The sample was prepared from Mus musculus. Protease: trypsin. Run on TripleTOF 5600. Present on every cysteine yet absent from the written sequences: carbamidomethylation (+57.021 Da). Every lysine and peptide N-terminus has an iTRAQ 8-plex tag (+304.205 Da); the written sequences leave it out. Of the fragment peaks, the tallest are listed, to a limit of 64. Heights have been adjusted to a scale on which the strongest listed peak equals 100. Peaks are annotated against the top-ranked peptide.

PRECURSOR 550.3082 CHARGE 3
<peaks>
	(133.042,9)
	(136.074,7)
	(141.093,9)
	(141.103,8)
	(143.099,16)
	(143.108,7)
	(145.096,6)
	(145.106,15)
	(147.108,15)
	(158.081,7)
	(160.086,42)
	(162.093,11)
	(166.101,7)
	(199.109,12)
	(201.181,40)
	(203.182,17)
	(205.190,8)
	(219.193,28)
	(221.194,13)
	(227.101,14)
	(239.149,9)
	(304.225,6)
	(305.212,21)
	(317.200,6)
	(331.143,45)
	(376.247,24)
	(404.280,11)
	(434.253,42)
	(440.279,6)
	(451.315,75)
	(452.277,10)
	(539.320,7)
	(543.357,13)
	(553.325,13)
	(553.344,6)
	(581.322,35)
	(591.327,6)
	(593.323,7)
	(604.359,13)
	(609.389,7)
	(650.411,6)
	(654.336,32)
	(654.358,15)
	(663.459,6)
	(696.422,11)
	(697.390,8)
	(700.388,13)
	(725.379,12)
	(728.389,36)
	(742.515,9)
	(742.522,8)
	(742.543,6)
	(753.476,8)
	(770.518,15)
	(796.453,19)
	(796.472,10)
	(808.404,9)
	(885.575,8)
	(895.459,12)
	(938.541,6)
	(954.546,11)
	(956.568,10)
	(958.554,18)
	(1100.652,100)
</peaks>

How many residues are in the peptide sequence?
The peptide has 9 residues.

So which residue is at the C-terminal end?
Lysine, K.

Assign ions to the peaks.
451.315	y1 +K
663.459	y3 +LV
376.247	b1 +A
539.320	b2 +Y
654.336	b3 +D
725.379	b4 +A
808.404	b5-H2O
133.042	immonium C(cam)
136.074	immonium Y
305.212	tag ion

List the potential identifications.
1. AYDATCLVK [99%]

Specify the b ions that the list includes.
b1, b2, b3 and b4.

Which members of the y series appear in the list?
y1 and y3.